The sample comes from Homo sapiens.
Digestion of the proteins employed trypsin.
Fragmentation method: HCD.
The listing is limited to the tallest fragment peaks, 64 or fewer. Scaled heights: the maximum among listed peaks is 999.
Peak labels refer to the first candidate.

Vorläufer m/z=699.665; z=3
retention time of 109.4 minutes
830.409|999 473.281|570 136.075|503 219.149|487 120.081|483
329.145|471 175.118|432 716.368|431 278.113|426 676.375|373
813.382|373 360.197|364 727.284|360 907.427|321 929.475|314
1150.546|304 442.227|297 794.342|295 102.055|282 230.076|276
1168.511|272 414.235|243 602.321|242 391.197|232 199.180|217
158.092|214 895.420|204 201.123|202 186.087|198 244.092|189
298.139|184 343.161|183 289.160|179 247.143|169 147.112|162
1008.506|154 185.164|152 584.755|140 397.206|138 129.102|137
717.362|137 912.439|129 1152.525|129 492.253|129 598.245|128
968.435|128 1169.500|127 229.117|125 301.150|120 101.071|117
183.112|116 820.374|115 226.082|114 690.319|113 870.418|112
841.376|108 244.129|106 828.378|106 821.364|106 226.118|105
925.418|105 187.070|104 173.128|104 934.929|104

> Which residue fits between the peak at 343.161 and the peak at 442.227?
Measured gap 99.066 versus residue mass 99.068: a match to valine (V).

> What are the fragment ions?
Imm-E	102.055
y1-NH3	158.092
y1	175.118
a2	201.123
b2	229.117
y2	289.160
int. PAE	298.139
int. N[Deamidated]NV	329.145
b3	343.161
y3	360.197
int. VPAE	397.206
a4	414.235
b4	442.227
y4	473.281
int. PAEGEN	598.245
y5	602.321
y6	716.368
y7-NH3	813.382
y15++	828.378
y7	830.409
y8-NH3	912.439
b9	925.418
y8	929.475
y17++	934.929
b11	1168.511

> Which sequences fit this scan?
IN[Deamidated]NVPAEGENEVNNELANR, probability 95%

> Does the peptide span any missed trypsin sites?
Missed sites: 0.

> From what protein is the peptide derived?
CYFIP-related Rac1 interactor B (CYRIB, Q9NUQ9), residues 168 to 186.

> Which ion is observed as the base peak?
The ion at m/z 830.409 is y7, corresponding to the last 7 residues (NNELANR), charge 1+.